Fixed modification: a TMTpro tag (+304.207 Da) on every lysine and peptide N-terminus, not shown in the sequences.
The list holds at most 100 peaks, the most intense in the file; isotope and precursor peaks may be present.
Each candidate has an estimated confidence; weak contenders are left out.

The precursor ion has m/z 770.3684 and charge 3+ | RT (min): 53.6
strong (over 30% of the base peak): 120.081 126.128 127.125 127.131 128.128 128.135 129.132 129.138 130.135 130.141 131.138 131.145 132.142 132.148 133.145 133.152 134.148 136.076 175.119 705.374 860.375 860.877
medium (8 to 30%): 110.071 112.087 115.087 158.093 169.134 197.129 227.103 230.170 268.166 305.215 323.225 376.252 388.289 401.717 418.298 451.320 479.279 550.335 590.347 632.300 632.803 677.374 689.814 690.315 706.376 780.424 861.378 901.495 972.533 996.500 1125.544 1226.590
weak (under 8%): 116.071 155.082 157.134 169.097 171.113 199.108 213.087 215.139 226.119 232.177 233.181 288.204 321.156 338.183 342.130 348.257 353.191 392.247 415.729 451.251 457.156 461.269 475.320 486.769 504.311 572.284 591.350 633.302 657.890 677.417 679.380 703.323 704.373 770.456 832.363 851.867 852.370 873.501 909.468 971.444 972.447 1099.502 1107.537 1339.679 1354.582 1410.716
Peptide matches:
#1 AVDPEDDFQREMSFYR 0.99
Mods: only the fixed ones
Chemical formula: C95[13C]7H150N24[15N]2O33S
Monoisotopic mass: 2308.0755 Da
Share of listed intensity explained: 78%
Bond coverage: 10 of 15
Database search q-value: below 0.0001
Protein match: Probable rRNA-processing protein EBP2 (EBNA1BP2, Q99848)
Location: 95-110
Taxon: Homo sapiens
Peak annotations:
ion	m/z
y1	175.119
y2	338.183
y4	572.284
y5	703.323
y6	832.363
y9(2+)	632.300
y10(2+)	689.814
y13(2+)	860.375
b1	376.252
b2	475.320
b3	590.347
y1-NH3	158.093
y2-NH3	321.156
y7-NH3	971.444
y8-NH3	1099.502
y13-NH3(2+)	851.867
a1	348.257
int DPE	342.130
int DPED	457.156
immonium R-NH3	112.087
immonium F	120.081
immonium Y	136.076
intact tag	305.215
reporter ion	126.128
reporter ion	127.125
reporter ion	127.131
reporter ion	128.128
reporter ion	128.135
reporter ion	129.132
reporter ion	129.138
reporter ion	130.135
reporter ion	130.141
reporter ion	131.138
reporter ion	131.145
reporter ion	132.142
reporter ion	132.148
reporter ion	133.145
reporter ion	133.152
reporter ion	134.148
b3 iso1	591.350
y9(2+) iso1	632.803
y9(2+) iso2	633.302
y10(2+) iso1	690.315
y13-NH3(2+) iso1	852.370
y13(2+) iso1	860.877
y13(2+) iso2	861.378
y7-NH3 iso1	972.447

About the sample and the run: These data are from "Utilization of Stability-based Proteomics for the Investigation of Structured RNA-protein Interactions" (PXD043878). The analysed material came from Homo sapiens. Recorded for this sample: strain: LNCaP; material: nuclear lysate. Proteolysis was carried out with trypsin. MS instrument: Orbitrap Exploris 480 | fragmentation: HCD.